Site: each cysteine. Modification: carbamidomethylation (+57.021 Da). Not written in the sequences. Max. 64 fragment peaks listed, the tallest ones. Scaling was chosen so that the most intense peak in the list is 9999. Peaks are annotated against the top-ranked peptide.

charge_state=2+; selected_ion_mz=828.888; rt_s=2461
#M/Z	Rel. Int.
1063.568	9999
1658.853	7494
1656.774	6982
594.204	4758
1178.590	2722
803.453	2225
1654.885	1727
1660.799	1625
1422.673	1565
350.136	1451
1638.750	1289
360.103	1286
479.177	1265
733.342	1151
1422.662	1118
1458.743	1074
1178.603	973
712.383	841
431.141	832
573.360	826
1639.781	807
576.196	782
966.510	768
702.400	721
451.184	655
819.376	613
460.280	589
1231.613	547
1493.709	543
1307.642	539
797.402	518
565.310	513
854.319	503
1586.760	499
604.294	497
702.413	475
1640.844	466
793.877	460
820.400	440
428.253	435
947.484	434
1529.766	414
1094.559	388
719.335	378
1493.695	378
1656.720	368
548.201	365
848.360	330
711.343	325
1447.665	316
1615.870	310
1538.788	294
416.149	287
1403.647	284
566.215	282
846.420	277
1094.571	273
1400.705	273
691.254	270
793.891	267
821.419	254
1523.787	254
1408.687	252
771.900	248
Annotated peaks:
| m/z | ion |
|---|---|
| 1063.568 | y9 |
| 594.204 | b5 |
| 1178.590 | y10 |
| 803.453 | y7 |
| 350.136 | b3 |
| 360.103 | int DED |
| 479.177 | b4 |
| 733.342 | int PYTQ(deam)LE |
| 1422.662 | y12 |
| 431.141 | int ADED |
| 573.360 | y5 |
| 576.196 | b5-H2O |
| 966.510 | y8 |
| 702.400 | y6 |
| 451.184 | a4 |
| 460.280 | y4 |
| 1307.642 | y11 |
| 854.319 | b7 |
| 604.294 | int PYTQ(deam)L |
| 1493.695 | y13 |
| 691.254 | b6 |
Possible sequences: {"YADEDPYTQ(deam)LEIAK": "almost certain, 99%"}
PTMs: deamidation on Q9
Chemical formula: C74H109N15O28
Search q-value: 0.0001
Observed mass: 1655.761 Da

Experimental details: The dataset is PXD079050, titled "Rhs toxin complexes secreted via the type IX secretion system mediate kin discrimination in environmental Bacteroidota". The sample was sourced from Chryseobacterium nematophagum. Experimental condition: material: culture supernatant (secreted proteins); time: overnight culture; extract: TCA precipitation. The enzyme used for digestion was trypsin. Tandem mass spectra were obtained on timsTOF HT.